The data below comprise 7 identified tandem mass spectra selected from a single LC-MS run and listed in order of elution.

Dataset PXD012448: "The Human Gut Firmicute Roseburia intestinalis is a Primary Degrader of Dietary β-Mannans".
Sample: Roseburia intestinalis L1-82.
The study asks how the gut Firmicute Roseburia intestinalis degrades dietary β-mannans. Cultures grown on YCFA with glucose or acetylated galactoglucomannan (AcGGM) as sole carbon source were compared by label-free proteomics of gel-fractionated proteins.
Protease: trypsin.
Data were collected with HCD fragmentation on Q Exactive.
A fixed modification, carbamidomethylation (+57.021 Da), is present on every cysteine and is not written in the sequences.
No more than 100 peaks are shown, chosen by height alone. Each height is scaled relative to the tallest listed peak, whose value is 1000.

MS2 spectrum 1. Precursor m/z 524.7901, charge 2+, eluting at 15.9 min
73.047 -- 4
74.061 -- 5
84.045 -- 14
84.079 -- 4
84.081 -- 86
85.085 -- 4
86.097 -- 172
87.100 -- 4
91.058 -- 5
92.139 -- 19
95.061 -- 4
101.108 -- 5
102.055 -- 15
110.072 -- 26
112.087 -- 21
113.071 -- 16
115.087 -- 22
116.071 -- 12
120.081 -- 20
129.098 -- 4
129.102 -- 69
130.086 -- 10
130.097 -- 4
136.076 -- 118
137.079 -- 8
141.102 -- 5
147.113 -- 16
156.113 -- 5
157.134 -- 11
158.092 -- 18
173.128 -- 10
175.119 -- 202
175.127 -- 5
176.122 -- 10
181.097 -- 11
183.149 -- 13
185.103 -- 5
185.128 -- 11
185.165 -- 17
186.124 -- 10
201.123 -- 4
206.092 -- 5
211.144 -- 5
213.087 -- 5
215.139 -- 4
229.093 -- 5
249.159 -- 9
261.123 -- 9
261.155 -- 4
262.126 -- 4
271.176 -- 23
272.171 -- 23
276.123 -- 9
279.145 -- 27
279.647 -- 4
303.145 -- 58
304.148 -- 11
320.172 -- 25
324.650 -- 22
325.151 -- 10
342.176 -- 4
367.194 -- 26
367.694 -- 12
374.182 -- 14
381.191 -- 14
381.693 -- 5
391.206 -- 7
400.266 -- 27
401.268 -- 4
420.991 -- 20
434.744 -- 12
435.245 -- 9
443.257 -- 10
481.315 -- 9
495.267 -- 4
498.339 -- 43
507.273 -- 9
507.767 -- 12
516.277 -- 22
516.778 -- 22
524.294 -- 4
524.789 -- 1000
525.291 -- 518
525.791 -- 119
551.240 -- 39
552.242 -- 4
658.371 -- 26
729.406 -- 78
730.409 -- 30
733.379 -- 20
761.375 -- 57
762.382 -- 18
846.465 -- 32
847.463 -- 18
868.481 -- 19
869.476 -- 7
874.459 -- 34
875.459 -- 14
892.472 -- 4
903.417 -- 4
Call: YRACPLIR
Estimated confidence: 99%
Calculated mass: 1047.5648 Da | Error: +0.8 ppm | Neutral mass: 1047.566 Da
Matched peaks: y1 175.12; y4 498.34; y5 658.37; y6 729.41; y7^2+ 443.26; b2 320.17; b3 391.21; b4 551.24; b4^2+ 276.12; b5^2+ 324.65; b6 761.38; b6^2+ 381.19; b7 874.46; y1-NH3 158.09; y2-NH3 271.18; y4-NH3 481.32; y7-NH3 868.48; y7-NH3^2+ 434.74; b2-NH3 303.15; b3-NH3 374.18; a6 733.38; a7 846.47; prec-NH3^2+ 516.28; prec^2+ 524.79; int(PL-CO) 183.15; int(PL) 211.14; immonium L/I 86.10; immonium R-NH3 112.09; immonium Y 136.08; immonium L/I isotope 87.10; immonium Y isotope 137.08; y1 isotope 176.12; b2-NH3 isotope 304.15; b5^2+ isotope 325.15; b6^2+ isotope 381.69; y7-NH3^2+ isotope 435.25; prec-NH3^2+ isotope 516.78; prec^2+ isotope 525.29; prec^2+ 2nd isotope 525.79; b4 isotope 552.24; y6 isotope 730.41; b6 isotope 762.38; a7 isotope 847.46; b7 isotope 875.46

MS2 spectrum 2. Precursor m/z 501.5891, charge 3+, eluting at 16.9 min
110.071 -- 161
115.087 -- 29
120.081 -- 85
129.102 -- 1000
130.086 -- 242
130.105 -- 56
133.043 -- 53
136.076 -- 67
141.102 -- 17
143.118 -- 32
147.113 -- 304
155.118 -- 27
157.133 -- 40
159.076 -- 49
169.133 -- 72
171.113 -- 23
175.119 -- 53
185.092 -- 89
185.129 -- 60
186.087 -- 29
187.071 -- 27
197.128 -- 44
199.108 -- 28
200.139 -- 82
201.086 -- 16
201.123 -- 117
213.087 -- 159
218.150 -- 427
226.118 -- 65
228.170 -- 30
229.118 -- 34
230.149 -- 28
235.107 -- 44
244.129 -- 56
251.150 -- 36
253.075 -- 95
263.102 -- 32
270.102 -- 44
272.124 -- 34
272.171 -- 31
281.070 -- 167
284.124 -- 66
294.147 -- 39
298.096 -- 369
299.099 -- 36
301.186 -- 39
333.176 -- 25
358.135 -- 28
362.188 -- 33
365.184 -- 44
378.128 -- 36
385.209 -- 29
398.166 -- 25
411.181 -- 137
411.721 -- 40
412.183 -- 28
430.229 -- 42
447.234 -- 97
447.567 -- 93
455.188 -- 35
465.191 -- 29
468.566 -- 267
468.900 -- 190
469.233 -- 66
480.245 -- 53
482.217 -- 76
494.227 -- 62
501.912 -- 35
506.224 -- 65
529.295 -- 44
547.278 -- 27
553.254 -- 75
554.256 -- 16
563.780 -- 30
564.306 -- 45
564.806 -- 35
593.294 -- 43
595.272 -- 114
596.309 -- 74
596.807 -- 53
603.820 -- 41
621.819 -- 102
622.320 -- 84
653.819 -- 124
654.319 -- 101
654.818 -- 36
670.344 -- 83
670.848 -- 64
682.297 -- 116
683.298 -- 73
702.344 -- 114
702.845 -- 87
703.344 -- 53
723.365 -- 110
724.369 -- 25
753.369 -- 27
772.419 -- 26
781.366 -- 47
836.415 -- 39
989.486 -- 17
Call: VPDANGLDKVEAM[Oxidation]K
Estimated confidence: 99%
Calculated mass: 1501.7446 Da | Error: +0.5 ppm | Neutral mass: 1501.745 Da
Matched peaks: y1 147.11; y2 294.15; y3 365.18; y4 494.23; y5 593.29; y7 836.42; y11^2+ 596.31; y12^2+ 653.82; y13^2+ 702.34; y13^3+ 468.57; b2 197.13; y1-H2O 129.10; y1-NH3 130.09; y2-CH4SO 230.15; y3-CH4SO 301.19; y4-CH4SO 430.23; y5-CH4SO 529.30; y7-CH4SO 772.42; y11-CH4SO^2+ 564.31; y12-CH4SO^2+ 621.82; y13-CH4SO^2+ 670.34; a2 169.13; y1-H2O isotope 130.11; y13^3+ isotope 468.90; y13^3+ 2nd isotope 469.23; y11-CH4SO^2+ isotope 564.81; y11^2+ isotope 596.81; y12-CH4SO^2+ isotope 622.32; y12^2+ isotope 654.32; y12^2+ 2nd isotope 654.82; y13-CH4SO^2+ isotope 670.85; y13^2+ isotope 702.85; y13^2+ 2nd isotope 703.34

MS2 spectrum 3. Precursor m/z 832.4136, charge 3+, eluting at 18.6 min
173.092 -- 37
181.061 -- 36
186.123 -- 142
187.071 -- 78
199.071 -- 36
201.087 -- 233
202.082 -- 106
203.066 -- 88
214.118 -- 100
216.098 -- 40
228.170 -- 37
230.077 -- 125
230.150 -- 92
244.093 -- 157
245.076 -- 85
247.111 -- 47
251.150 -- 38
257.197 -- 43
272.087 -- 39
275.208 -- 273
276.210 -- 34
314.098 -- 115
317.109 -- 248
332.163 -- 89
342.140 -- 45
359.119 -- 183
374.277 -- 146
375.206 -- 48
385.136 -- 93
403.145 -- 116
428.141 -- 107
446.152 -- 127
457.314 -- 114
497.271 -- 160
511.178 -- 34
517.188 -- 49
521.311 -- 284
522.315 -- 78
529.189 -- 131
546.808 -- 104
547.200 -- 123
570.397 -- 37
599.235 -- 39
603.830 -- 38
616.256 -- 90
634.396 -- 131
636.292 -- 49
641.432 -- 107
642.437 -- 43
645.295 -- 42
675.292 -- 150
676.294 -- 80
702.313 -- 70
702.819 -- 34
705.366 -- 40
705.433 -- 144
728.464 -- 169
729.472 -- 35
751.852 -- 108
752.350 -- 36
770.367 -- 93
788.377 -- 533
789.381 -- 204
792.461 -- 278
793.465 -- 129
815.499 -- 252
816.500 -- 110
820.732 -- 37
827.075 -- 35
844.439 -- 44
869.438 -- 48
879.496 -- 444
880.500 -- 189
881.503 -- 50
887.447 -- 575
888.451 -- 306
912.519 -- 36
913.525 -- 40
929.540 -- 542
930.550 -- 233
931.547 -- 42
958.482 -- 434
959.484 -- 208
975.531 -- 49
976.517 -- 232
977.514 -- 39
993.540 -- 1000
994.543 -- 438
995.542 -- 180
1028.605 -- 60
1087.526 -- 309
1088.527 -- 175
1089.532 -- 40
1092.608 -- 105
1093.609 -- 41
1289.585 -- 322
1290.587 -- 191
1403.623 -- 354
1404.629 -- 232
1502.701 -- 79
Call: GGEDSTKIVAESDNVNSSAIM[Oxidation]VKK
Estimated confidence: 99%
Calculated mass: 2494.2221 Da | Error: -1.3 ppm | Neutral mass: 2494.219 Da
Matched peaks: y2 275.21; y3 374.28; y4 521.31; y5 634.40; y6 705.43; y7 792.46; y8 879.50; y9 993.54; y9^2+ 497.27; y10 1092.61; y10^2+ 546.81; y11^2+ 603.83; b3 244.09; b4 359.12; b5 446.15; b6 547.20; b7 675.29; b8 788.38; b9 887.45; b10 958.48; b11 1087.53; b13 1289.59; b13^2+ 645.30; b14 1403.62; b14^2+ 702.31; b15 1502.70; b15^2+ 751.85; y2-H2O 257.20; y4-CH4SO 457.31; y5-CH4SO 570.40; y6-CH4SO 641.43; y7-CH4SO 728.46; y8-CH4SO 815.50; y9-CH4SO 929.54; y9-H2O 975.53; y9-NH3 976.52; y10-CH4SO 1028.61; b5-H2O 428.14; b6-H2O 529.19; b8-H2O 770.37; b9-H2O 869.44; b13-H2O^2+ 636.29; a3 216.10; int(AE-CO) 173.09; int(NV-CO) 186.12; int(GE) 187.07; int(AE) 201.09; int(NS) 202.08; int(DS) 203.07; int(NV) 214.12; int(VK) 228.17; int(DN) 230.08; int(TK) 230.15; int(ED) 245.08; int(M[Oxidation]V) 247.11; int(SDN) 317.11; int(AIM[Oxidation]) 332.16; int(M[Oxidation]VK) 375.21; int(AESD) 403.15; y2 isotope 276.21; y4 isotope 522.32; y6-CH4SO isotope 642.44; b7 isotope 676.29; b14^2+ isotope 702.82; y7-CH4SO isotope 729.47; b15^2+ isotope 752.35; b8 isotope 789.38; y7 isotope 793.47; y8-CH4SO isotope 816.50; y8 isotope 880.50; y8 2nd isotope 881.50; b9 isotope 888.45; y9-CH4SO isotope 930.55; y9-CH4SO 2nd isotope 931.55; b10 isotope 959.48; y9-NH3 isotope 977.51; y9 isotope 994.54; y9 2nd isotope 995.54; b11 isotope 1088.53; b11 2nd isotope 1089.53; y10 isotope 1093.61; b13 isotope 1290.59; b14 isotope 1404.63

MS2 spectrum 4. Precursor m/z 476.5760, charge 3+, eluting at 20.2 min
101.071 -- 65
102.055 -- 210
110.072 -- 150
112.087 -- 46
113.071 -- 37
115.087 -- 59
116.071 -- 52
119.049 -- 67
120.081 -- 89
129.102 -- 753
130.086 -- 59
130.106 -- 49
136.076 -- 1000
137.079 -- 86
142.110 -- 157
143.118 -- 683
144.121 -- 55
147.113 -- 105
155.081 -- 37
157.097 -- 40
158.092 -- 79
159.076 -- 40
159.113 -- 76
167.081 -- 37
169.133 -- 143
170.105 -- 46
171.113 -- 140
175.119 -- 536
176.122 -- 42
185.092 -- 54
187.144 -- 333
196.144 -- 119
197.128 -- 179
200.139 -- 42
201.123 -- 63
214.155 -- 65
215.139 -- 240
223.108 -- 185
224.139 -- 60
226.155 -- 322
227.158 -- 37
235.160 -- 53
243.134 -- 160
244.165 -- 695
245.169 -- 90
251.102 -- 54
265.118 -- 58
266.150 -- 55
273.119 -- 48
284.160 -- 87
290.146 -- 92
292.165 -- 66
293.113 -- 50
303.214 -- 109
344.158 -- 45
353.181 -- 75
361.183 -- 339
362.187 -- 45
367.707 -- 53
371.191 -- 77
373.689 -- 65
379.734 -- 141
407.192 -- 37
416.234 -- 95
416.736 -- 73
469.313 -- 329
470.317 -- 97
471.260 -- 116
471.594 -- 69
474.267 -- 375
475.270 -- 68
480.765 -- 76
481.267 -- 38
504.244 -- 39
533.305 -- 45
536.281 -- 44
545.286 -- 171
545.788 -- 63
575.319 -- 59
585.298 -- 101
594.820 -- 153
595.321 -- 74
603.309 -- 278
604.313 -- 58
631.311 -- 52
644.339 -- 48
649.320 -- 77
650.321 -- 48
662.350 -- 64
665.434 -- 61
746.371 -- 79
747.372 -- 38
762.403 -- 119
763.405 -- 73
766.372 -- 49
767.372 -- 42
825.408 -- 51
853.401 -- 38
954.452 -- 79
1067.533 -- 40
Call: KYPSVSYEIADR
Estimated confidence: 99%
Calculated mass: 1426.7092 Da | Error: -2.1 ppm | Neutral mass: 1426.706 Da
Matched peaks: y1 175.12; y2 290.15; y3 361.18; y4 474.27; y5 603.31; y6 766.37; y7 853.40; b2 292.17; b5 575.32; b6 662.35; b7 825.41; b8 954.45; b9 1067.53; y1-NH3 158.09; y2-NH3 273.12; y3-NH3 344.16; y5-H2O 585.30; b6-H2O 644.34; int(PSV-H2O) 266.15; int(PSV) 284.16; int(PSVS) 371.19; immonium E 102.06; immonium R-NH3 112.09; immonium Y 136.08; immonium Y isotope 137.08; y1 isotope 176.12; y3 isotope 362.19; y4 isotope 475.27; y5 isotope 604.31; y6 isotope 767.37

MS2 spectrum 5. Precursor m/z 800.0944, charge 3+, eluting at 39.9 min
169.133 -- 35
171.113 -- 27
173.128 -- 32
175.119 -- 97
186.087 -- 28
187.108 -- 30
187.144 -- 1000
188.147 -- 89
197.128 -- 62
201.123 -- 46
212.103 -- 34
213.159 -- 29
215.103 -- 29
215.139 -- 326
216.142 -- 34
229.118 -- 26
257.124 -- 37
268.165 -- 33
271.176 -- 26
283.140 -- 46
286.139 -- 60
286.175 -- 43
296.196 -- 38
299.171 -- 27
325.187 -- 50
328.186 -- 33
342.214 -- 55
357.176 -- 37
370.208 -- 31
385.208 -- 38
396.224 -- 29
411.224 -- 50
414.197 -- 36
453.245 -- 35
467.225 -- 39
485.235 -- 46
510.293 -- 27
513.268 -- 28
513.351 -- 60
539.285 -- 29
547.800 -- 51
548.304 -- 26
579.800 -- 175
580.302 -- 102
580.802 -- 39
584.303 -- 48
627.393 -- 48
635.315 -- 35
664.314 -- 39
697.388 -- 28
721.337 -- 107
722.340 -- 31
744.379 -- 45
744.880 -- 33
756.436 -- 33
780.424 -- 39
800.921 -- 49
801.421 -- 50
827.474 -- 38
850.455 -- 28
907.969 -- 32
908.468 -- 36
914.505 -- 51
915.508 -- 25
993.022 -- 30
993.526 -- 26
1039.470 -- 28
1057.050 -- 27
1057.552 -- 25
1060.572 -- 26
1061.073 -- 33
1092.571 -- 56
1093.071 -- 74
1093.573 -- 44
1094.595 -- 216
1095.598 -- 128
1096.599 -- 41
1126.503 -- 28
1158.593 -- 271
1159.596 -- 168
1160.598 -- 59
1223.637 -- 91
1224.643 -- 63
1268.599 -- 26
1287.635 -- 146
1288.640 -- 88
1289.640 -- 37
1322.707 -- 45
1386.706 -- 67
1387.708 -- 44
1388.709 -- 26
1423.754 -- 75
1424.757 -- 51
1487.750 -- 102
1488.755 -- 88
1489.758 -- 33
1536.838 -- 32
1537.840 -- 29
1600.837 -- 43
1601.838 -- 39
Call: TIAGAGLDVLTVEPM[Oxidation]SAENPLKR
Estimated confidence: 99%
Calculated mass: 2397.2574 Da | Error: +1.7 ppm | Neutral mass: 2397.261 Da
Matched peaks: y1 175.12; y4 513.35; y5 627.39; y6 756.44; y7 827.47; y8 914.51; y10 1158.59; y10^2+ 579.80; y11 1287.64; y12 1386.71; y13 1487.75; y13^2+ 744.38; y14 1600.84; y15^2+ 850.46; y16^2+ 907.97; y18^2+ 993.02; y20^2+ 1057.05; y21^2+ 1092.57; b2 215.14; b3 286.18; y6-NH3^2+ 370.21; y10-CH4SO 1094.60; y10-CH4SO^2+ 547.80; y11-CH4SO 1223.64; y11-H2O^2+ 635.32; y12-CH4SO 1322.71; y13-CH4SO 1423.75; y14-CH4SO 1536.84; y21-CH4SO^2+ 1060.57; b2-H2O 197.13; b3-H2O 268.17; b4-H2O 325.19; b5-H2O 396.22; b6-H2O 453.25; b9-H2O 780.42; a2 187.14; int(GL) 171.11; int(TV-CO) 173.13; int(GAG) 186.09; int(DV-CO) 187.11; int(TV) 201.12; int(NP) 212.10; int(VL) 213.16; int(DV) 215.10; int(LD) 229.12; int(AGAG) 257.12; int(GLD) 286.14; int(GAGL) 299.17; int(LDV) 328.19; int(AGLD) 357.18; int(GLDV) 385.21; a2 isotope 188.15; b2 isotope 216.14; y10-CH4SO^2+ isotope 548.30; y10^2+ isotope 580.30; y10^2+ 2nd isotope 580.80; y13^2+ isotope 744.88; y16^2+ isotope 908.47; y8 isotope 915.51; y18^2+ isotope 993.53; y20^2+ isotope 1057.55; y21-CH4SO^2+ isotope 1061.07; y21^2+ isotope 1093.07; y21^2+ 2nd isotope 1093.57; y10-CH4SO isotope 1095.60; y10-CH4SO 2nd isotope 1096.60; y10 isotope 1159.60; y10 2nd isotope 1160.60; y11-CH4SO isotope 1224.64; y11 isotope 1288.64; y11 2nd isotope 1289.64; y12 isotope 1387.71; y12 2nd isotope 1388.71; y13-CH4SO isotope 1424.76; y13 isotope 1488.76; y13 2nd isotope 1489.76; y14-CH4SO isotope 1537.84; y14 isotope 1601.84

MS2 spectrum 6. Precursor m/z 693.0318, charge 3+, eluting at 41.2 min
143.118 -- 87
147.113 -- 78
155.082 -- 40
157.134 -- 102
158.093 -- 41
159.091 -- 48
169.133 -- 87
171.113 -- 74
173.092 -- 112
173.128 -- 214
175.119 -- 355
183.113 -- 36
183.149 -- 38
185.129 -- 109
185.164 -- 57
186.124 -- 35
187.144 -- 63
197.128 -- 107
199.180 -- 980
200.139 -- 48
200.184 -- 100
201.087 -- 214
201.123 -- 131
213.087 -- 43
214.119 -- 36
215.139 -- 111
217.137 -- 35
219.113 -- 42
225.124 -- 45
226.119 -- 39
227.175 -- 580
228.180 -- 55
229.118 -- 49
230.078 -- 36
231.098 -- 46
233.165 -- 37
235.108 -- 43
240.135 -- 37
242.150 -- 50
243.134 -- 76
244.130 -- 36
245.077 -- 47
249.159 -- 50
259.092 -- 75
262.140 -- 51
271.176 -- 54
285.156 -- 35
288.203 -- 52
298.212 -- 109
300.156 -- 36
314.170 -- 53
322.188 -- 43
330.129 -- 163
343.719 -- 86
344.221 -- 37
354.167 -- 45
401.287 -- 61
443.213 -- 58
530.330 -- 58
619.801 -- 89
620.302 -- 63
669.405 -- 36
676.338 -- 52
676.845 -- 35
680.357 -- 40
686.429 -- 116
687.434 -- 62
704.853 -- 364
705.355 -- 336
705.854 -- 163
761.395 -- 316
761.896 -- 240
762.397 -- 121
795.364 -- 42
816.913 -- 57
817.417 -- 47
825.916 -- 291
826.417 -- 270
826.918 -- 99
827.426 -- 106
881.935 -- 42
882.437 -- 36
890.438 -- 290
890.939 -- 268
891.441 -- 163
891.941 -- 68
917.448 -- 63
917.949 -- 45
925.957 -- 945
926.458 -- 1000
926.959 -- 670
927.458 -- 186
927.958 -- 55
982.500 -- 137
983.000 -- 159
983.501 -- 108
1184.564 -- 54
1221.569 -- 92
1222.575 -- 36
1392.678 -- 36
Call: LLAEELGINCYDREILR
Estimated confidence: 99%
Calculated mass: 2076.0674 Da | Error: +3.0 ppm | Neutral mass: 2076.074 Da
Matched peaks: y1 175.12; y2 288.20; y3 401.29; y4 530.33; y5 686.43; y5^2+ 343.72; y9^2+ 619.80; y10^2+ 676.34; y11^2+ 704.85; y12^2+ 761.40; y13^2+ 825.92; y14^2+ 890.44; y15^2+ 925.96; y16^2+ 982.50; b2 227.18; b3 298.21; y1-NH3 158.09; y2-NH3 271.18; y5-NH3 669.41; y9-NH3 1221.57; y13-H2O^2+ 816.91; y15-NH3^2+ 917.45; a2 199.18; int(LG-CO) 143.12; int(LA-CO) 157.13; int(LG) 171.11; int(AE-CO) 173.09; int(LA) 185.13; int(AE) 201.09; int(EL-CO) 215.14; int(EL-H2O) 225.12; int(EE-CO) 231.10; int(EL) 243.13; int(EE) 259.09; int(GIN) 285.16; int(ELG) 300.16; int(LAE) 314.17; int(AEE) 330.13; int(LAEE) 443.21; a2 isotope 200.18; b2 isotope 228.18; y5^2+ isotope 344.22; y9^2+ isotope 620.30; y10^2+ isotope 676.85; y5 isotope 687.43; y11^2+ isotope 705.36; y11^2+ 2nd isotope 705.85; y12^2+ isotope 761.90; y12^2+ 2nd isotope 762.40; y13-H2O^2+ isotope 817.42; y13^2+ isotope 826.42; y13^2+ 2nd isotope 826.92; y13^2+ 3rd isotope 827.43; y14^2+ isotope 890.94; y14^2+ 2nd isotope 891.44; y14^2+ 3rd isotope 891.94; y15-NH3^2+ isotope 917.95; y15^2+ isotope 926.46; y15^2+ 2nd isotope 926.96; y15^2+ 3rd isotope 927.46; y16^2+ isotope 983.00; y16^2+ 2nd isotope 983.50; y9-NH3 isotope 1222.58

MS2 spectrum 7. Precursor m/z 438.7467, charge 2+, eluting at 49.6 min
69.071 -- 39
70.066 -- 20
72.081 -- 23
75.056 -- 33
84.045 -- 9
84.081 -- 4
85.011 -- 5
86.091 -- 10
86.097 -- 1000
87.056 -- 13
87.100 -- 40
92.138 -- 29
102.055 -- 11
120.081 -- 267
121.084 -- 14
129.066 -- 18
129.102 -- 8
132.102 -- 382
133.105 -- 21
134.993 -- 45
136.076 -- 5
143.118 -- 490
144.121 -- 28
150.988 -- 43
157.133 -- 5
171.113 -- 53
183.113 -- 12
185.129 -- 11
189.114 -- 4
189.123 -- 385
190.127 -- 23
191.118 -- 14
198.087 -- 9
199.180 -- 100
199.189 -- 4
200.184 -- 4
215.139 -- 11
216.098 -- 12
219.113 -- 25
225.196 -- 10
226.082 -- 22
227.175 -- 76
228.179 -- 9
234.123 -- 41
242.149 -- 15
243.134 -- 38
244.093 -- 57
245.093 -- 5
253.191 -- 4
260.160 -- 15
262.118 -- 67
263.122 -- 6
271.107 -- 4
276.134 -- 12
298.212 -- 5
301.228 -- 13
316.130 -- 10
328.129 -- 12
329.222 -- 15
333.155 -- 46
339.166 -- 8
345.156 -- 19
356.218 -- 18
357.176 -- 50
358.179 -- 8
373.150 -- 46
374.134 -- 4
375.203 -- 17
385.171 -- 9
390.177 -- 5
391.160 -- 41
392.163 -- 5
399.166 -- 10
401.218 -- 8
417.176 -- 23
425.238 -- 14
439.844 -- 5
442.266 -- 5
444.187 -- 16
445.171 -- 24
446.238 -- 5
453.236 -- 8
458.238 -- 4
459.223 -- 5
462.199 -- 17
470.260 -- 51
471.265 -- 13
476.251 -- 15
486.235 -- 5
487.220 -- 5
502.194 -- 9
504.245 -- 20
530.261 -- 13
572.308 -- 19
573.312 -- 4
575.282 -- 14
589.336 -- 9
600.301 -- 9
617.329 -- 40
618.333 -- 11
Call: ILENFAGI
Estimated confidence: 99%
Calculated mass: 875.4753 Da | Error: +4.1 ppm | Neutral mass: 875.479 Da
Matched peaks: y1 132.10; y2 189.12; y3 260.16; b2 227.18; b3 356.22; b4 470.26; b5 617.33; y2-H2O 171.11; y3-H2O 242.15; y5-NH3 504.25; b4-NH3 453.24; b5-NH3 600.30; a2 199.18; a4 442.27; a5 589.34; int(AG) 129.07; int(FA-CO) 191.12; int(LE-CO) 215.14; int(EN-CO) 216.10; int(FA) 219.11; int(EN-H2O) 226.08; int(NF-CO) 234.12; int(LE) 243.13; int(EN) 244.09; int(NF) 262.12; int(FAG) 276.13; int(NFA) 333.16; int(LEN-H2O) 339.17; int(LEN) 357.18; int(ENF-H2O) 373.15; int(NFAG) 390.18; int(ENF) 391.16; int(ENFA) 462.20; immonium E-H2O 84.05; immonium L/I 86.10; immonium N 87.06; immonium E 102.06; immonium F 120.08; immonium L/I isotope 87.10; immonium F isotope 121.08; y1 isotope 133.11; y2 isotope 190.13; a2 isotope 200.18; b2 isotope 228.18; int(NF) isotope 263.12; int(LEN) isotope 358.18; int(ENF) isotope 392.16; b4 isotope 471.27; b5 isotope 618.33